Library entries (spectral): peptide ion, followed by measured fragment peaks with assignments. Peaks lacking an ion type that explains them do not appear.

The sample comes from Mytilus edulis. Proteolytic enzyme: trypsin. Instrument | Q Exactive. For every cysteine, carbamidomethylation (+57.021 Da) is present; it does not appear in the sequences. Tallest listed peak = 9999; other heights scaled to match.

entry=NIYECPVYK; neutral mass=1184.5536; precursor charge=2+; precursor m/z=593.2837
200.139 9999 a(2); 86.096 8236 L/I immonium; 129.102 4797 y(1)-H2O;
136.075 4375 Y immonium; 958.425 3791 y(7); 84.081 3213 K-NH3 immonium;
506.297 3156 y(4); 147.112 2423 y(1); 310.175 2102 y(2);
666.325 1692 y(5); 130.086 1584 y(1)-NH3; 228.133 1533 b(2);
357.157 1442 CPV internal; 84.044 1391 E-H2O immonium; 795.370 1346 y(6);
453.143 1241 YEC internal; 102.055 1098 E immonium; 169.133 1043 PV-CO internal;
197.128 934 PV internal; 133.042 834 C(cam) immonium; 777.357 808 y(6)-H2O;
87.055 444 a(1); 360.190 432 PVY internal
END
Confidence in the match: very high

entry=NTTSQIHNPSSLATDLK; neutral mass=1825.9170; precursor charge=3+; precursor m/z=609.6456
931.505 9999 y(9); 260.196 4995 y(2); 1045.546 3195 y(10);
188.102 2929 a(2); 216.098 2798 b(2); 547.309 2732 y(5);
252.108 2627 HN internal; 147.112 2566 y(1); 129.102 2479 y(1)-H2O;
747.430 2438 y(7); 1182.608 2248 y(11); 591.806 1963 y(11)++;
806.414 1881 y(15)++; 476.272 1691 y(4); 834.452 1676 y(8);
130.086 1483 y(1)-NH3; 299.133 1442 b(3)-H2O; 755.901 1371 y(14)++;
660.391 1256 y(6); 251.148 1174 IH internal; 317.144 1102 b(3);
375.221 1078 y(3); 201.122 1048 SL internal; 199.070 1005 b(2)-NH3;
466.242 900 SQIH internal; 365.190 898 IHN internal; 764.369 837 b(7)-H2O;
185.091 830 PS internal; 198.086 770 b(2)-H2O; 913.503 731 y(9)-H2O;
583.298 415 y(11)-NH3++; 173.127 408 SL-CO internal; 217.081 406 TD internal
END
Confidence in the match: very high

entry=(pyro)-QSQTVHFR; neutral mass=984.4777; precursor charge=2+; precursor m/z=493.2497
72.081 9999 V immonium; 459.246 7131 y(3); 110.071 5970 H immonium;
175.118 5847 y(1); 84.044 5522 a(1); 120.080 4144 F immonium;
322.185 3848 y(2); 659.358 3600 y(5); 101.071 3464 Q immonium;
410.164 3203 b(4)-H2O; 558.315 2878 y(4); 309.118 2564 b(3)-H2O;
74.060 2300 T immonium; 158.092 1591 y(1)-NH3; 327.127 1575 b(3);
641.354 1507 y(5)-H2O; 199.070 1419 b(2)
END
Confidence in the match: high